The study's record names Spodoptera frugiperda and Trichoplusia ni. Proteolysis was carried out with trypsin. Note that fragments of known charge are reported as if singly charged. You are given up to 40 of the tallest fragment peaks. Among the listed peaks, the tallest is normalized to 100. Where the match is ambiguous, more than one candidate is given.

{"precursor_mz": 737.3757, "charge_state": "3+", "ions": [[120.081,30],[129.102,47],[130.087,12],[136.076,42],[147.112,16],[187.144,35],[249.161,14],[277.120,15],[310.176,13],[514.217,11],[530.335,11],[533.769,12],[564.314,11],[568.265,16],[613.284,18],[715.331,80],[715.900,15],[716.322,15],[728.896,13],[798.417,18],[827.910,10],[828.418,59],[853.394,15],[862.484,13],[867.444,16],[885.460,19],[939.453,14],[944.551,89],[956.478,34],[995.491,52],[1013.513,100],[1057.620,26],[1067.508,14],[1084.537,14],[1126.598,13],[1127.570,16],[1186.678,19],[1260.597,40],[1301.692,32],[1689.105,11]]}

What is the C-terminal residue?
Lysine, written K.

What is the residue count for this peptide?
Number of residues: 18.

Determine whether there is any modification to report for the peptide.
No, there is none to report.

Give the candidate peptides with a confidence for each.
ILAHESFSQLQQIFEEYK
Confidence: very strong, 99%
Other possibilities: none close

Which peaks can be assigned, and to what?
120.081 -> imm. F, 129.102 -> y1-18, 130.087 -> y1-17, 136.076 -> imm. Y, 147.112 -> y1, 277.120 -> internal FE, 310.176 -> y2, 533.769 -> y8-18^2, 564.314 -> b5, 568.265 -> y4, 715.331 -> y5, 798.417 -> b7, 828.418 -> y6, 867.444 -> b8-18, 885.460 -> b8, 939.453 -> y7-17, 956.478 -> y7, 995.491 -> b9-18, 1013.513 -> b9, 1067.508 -> y8-17, 1084.537 -> y8, 1126.598 -> b10

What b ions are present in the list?
b5, b7, b8, b9 and b10.

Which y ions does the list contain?
y1, y2, y4, y5, y6, y7 and y8.